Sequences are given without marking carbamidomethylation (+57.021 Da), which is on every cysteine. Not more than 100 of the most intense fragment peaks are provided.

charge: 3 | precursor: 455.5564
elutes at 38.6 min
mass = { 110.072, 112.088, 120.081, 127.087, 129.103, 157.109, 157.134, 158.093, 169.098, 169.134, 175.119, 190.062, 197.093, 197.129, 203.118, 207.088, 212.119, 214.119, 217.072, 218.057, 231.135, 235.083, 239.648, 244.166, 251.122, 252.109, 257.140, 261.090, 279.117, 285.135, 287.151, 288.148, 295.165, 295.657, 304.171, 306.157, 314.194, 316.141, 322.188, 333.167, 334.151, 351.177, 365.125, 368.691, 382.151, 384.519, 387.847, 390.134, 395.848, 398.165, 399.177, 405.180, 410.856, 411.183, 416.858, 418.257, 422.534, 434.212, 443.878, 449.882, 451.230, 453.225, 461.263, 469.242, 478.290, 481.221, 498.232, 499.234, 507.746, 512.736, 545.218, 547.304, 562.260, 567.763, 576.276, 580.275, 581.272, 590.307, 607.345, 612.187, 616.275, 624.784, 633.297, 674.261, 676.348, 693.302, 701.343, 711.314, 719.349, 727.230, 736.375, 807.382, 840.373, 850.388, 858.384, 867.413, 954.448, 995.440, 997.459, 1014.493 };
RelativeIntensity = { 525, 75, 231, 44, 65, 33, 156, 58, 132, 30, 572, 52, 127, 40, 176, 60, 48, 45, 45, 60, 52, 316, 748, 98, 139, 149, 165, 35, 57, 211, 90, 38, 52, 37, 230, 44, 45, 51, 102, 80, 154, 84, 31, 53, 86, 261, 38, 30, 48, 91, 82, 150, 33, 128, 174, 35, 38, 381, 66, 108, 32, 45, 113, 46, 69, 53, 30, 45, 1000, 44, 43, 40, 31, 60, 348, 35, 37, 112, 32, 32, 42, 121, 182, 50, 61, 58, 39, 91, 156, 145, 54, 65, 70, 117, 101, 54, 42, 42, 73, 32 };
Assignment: VNHFMEEFRR, high
Formula: C60H89N19O16S; Share of listed intensity explained: 67%; Bonds covered: 8 of 9; Observed mass: 1363.647 Da
Fragment matches: 507.746 y7++, 239.648 y3++, 175.119 y1, 110.072 imm. H, 434.212 y6++, 576.276 y8++, 384.519 y8+++, 120.081 imm. F, 304.171 y4++, 285.135 int(HF), 633.297 y9++, 257.140 int(HF-CO), 719.349 y5-NH3, 334.151 b3-NH3, 252.109 int(NH), 251.122 int(FM-CO), 197.093 b2-NH3, 624.784 y9-NH3++, 850.388 y6-NH3, 461.263 y3-NH3, 590.307 y4-NH3, 449.882 prec-NH3+++, 351.177 b3, 399.177 int(NHF), 333.167 b3-H2O, 112.088 imm. R-NH3, 997.459 y7-NH3, 478.290 y3, 567.763 y8-NH3++, 158.093 y1-NH3, 279.117 int(FM), 867.413 y6, 736.375 y5, 368.691 y5++, 481.221 b4-NH3, 231.135 y3-NH3++, 295.165 y4-H2O++, 314.194 y2-NH3, 499.234 y7-NH3++, 214.119 b2, 545.218 int(HFME), 422.534 y9+++, 295.657 y4-NH3++, 261.090 int(ME), 157.109 y1-H2O, 1014.493 y7, 562.260 int(EEFR), 390.134 int(MEE)

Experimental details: Source species: Homo sapiens. The peptide ions were fragmented by HCD.